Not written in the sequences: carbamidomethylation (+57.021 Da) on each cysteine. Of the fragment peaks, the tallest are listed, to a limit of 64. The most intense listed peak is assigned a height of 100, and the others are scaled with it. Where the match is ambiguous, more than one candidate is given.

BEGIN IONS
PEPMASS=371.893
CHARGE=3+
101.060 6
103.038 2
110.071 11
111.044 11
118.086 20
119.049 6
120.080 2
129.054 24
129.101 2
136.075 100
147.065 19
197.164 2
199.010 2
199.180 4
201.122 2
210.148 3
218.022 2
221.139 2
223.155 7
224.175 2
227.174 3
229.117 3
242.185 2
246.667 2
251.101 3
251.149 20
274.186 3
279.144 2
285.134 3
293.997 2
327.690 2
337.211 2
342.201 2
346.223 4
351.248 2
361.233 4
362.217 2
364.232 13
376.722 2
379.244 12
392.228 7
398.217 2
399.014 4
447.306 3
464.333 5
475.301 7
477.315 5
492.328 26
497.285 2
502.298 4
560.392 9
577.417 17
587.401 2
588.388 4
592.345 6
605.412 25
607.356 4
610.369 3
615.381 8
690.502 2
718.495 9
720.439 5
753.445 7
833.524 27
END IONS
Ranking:
#1 KLHLILDYV, firm
Elemental formula: C54H88N12O13 | Calculated monoisotopic mass: 1112.6594 Da | Explained intensity: 67% | Backbone bonds with an ion: 7 of 8 | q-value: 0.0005 | Protein match: Ribosomal protein S6 kinase alpha-4 (RPS6KA4, O75676) | Neutral mass: 1112.657 Da
Identified fragments:
118.086 y1
242.185 b2
379.244 b3
492.328 b4
246.667 b4^2
605.412 b5
718.495 b6
833.524 b7
224.175 b2-18
361.233 b3-18
362.217 b3-17
475.301 b4-17
587.401 b5-18
588.388 b5-17
351.248 a3
464.333 a4
577.417 a5
690.502 a6
199.180 int LI-28
201.122 int LD-28
223.155 int LH-28
227.174 int LI
229.117 int LD
251.149 int LH
342.201 int ILD
364.232 int LHL
477.315 int LHLI
110.071 H immonium
136.075 Y immonium

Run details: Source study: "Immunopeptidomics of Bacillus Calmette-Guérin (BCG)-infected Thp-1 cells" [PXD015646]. The sample: organism: Homo sapiens infected with Mycobacterium bovis BCG; strain: THP-1; material: macrophage-like cells (PMA-differentiated); treatment: infection with BCG-GFP; extract: HLA class I-bound peptides (W6/32 immunoprecipitation); fraction: pooled even HPLC fractions. Protease: none. The mass spectrometer was Orbitrap Fusion Lumos.